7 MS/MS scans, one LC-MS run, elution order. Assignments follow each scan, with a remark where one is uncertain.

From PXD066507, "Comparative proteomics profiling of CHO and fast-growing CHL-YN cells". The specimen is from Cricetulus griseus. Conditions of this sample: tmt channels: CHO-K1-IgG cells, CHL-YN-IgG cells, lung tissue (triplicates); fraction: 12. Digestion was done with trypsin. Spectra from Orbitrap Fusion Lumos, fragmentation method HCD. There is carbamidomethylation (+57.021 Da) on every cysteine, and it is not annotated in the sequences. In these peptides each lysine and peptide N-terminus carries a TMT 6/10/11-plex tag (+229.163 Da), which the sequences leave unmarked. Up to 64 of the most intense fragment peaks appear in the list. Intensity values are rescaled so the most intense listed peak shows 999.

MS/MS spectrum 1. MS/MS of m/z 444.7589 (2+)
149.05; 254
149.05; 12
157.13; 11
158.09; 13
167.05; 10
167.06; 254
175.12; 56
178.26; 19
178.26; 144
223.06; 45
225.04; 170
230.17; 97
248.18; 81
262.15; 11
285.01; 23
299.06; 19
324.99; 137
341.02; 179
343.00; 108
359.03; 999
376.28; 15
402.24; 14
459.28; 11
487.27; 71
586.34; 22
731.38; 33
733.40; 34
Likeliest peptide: AGEVAGR
Probability correct: 0.45
Not ruled out: none found
Annotation:
149.05; 254 unknown
149.05; 12 unknown
157.13; 11 unknown
158.09; 13 y1-NH3+
167.05; 10 unknown
167.06; 254 unknown
175.12; 56 y1+
178.26; 19 unknown
178.26; 144 unknown
223.06; 45 unknown
225.04; 170 unknown
230.17; 97 whole tag
248.18; 81 unknown
262.15; 11 unknown
285.01; 23 unknown
299.06; 19 unknown
324.99; 137 unknown
341.02; 179 unknown
343.00; 108 unknown
359.03; 999 unknown
376.28; 15 unknown
402.24; 14 y4+
459.28; 11 a3+
487.27; 71 b3+
586.34; 22 b4+
731.38; 33 unknown
733.40; 34 unknown

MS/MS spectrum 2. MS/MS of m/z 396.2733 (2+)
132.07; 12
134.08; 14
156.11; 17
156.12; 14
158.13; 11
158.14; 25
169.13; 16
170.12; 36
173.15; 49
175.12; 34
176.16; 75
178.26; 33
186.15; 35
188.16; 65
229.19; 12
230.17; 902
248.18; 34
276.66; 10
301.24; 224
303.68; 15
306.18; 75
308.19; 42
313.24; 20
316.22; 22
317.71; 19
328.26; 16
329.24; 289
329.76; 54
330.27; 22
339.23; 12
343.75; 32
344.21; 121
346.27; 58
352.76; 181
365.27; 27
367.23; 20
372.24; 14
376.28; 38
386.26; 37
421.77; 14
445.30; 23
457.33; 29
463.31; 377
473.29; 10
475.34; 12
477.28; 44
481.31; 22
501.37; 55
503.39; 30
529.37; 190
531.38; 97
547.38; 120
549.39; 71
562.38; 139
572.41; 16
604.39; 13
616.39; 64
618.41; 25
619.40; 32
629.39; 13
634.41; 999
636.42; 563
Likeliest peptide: no reliable match

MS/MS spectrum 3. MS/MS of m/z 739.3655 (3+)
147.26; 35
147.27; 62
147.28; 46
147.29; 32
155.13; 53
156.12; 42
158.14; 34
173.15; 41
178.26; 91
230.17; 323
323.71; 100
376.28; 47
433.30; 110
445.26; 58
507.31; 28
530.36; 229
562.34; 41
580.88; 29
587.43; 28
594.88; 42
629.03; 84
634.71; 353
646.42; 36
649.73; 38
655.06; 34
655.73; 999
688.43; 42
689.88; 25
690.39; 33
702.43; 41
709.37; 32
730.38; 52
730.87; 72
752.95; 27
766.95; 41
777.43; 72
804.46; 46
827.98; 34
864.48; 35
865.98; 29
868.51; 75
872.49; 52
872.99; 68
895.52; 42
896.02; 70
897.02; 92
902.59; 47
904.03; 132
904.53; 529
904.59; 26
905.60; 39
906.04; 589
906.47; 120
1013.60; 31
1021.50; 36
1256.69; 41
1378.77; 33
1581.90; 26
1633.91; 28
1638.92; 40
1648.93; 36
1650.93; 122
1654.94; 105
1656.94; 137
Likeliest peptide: no reliable match

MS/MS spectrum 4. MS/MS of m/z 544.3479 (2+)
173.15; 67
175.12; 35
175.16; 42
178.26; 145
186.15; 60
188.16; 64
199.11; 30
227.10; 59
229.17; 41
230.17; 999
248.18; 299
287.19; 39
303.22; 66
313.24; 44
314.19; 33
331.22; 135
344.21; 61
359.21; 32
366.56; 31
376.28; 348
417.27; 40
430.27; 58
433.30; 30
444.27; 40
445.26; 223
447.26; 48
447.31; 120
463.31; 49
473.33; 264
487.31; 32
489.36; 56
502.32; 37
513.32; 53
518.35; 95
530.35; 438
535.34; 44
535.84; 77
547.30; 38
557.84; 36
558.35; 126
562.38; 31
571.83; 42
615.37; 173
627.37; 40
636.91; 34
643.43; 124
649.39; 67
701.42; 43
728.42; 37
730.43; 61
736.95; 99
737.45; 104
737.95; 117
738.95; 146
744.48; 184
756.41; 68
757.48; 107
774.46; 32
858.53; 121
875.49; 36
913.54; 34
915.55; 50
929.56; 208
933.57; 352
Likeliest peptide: GSIAGPK
Probability correct: 0.45
Not ruled out: none found
Annotation:
173.15; 67 unknown
175.12; 35 unknown
175.16; 42 unknown
178.26; 145 unknown
186.15; 60 unknown
188.16; 64 unknown
199.11; 30 unknown
227.10; 59 unknown
229.17; 41 unknown
230.17; 999 whole tag
248.18; 299 unknown
287.19; 39 b1+
303.22; 66 unknown
313.24; 44 unknown
314.19; 33 unknown
331.22; 135 unknown
344.21; 61 unknown
359.21; 32 unknown
366.56; 31 unknown
376.28; 348 y1+
417.27; 40 unknown
430.27; 58 unknown
433.30; 30 unknown
444.27; 40 unknown
445.26; 223 unknown
447.26; 48 unknown
447.31; 120 unknown
463.31; 49 unknown
473.33; 264 y2+
487.31; 32 b3+
489.36; 56 unknown
502.32; 37 unknown
513.32; 53 y3-NH3+
518.35; 95 unknown
530.35; 438 y3+
535.34; 44 p-H2O++
535.84; 77 p-NH3++
547.30; 38 unknown
557.84; 36 unknown
558.35; 126 b4+
562.38; 31 unknown
571.83; 42 unknown
615.37; 173 b5+
627.37; 40 unknown
636.91; 34 unknown
643.43; 124 unknown
649.39; 67 unknown
701.42; 43 unknown
728.42; 37 unknown
730.43; 61 unknown
736.95; 99 unknown
737.45; 104 unknown
737.95; 117 unknown
738.95; 146 unknown
744.48; 184 unknown
756.41; 68 unknown
757.48; 107 unknown
774.46; 32 unknown
858.53; 121 unknown
875.49; 36 unknown
913.54; 34 unknown
915.55; 50 unknown
929.56; 208 unknown
933.57; 352 unknown

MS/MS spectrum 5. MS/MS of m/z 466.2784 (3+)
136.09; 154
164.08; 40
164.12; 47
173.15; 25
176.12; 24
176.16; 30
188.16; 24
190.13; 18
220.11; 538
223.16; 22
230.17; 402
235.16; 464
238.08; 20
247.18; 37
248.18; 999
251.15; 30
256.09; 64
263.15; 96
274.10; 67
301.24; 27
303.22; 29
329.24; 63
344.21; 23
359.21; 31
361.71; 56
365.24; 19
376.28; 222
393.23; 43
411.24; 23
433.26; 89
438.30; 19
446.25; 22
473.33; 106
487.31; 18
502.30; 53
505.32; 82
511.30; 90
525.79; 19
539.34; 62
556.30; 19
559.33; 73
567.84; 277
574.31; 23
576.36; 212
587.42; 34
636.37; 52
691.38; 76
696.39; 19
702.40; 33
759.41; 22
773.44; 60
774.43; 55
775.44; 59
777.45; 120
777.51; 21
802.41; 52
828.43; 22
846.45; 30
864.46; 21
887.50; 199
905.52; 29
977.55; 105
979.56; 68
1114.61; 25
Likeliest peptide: no peptide assigned

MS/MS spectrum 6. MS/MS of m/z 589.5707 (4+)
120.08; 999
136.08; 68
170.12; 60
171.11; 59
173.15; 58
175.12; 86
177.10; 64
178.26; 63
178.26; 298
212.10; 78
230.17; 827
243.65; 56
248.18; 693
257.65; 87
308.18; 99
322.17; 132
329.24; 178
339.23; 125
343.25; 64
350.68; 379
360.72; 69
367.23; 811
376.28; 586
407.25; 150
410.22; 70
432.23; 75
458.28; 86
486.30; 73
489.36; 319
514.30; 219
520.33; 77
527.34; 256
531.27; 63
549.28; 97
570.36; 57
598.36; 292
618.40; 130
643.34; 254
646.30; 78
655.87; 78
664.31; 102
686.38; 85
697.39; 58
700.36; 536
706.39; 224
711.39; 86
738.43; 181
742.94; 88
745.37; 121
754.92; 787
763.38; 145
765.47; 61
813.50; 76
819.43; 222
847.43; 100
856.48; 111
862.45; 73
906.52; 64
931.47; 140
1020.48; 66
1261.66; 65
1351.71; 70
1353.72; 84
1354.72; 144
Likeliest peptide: none found

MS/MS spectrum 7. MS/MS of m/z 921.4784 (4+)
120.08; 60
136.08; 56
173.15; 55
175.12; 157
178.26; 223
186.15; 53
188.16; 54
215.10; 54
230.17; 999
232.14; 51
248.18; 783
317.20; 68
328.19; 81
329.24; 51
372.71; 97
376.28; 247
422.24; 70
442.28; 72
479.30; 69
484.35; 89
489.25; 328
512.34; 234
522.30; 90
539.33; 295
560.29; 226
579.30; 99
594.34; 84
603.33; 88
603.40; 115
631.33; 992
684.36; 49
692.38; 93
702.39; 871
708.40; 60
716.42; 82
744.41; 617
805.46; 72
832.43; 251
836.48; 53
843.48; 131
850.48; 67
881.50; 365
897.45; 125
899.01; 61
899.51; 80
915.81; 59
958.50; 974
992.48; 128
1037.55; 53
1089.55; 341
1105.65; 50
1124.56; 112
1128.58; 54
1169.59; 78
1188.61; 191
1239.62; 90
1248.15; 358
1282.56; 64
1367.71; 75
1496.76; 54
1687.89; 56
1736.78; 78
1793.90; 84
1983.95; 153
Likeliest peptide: none found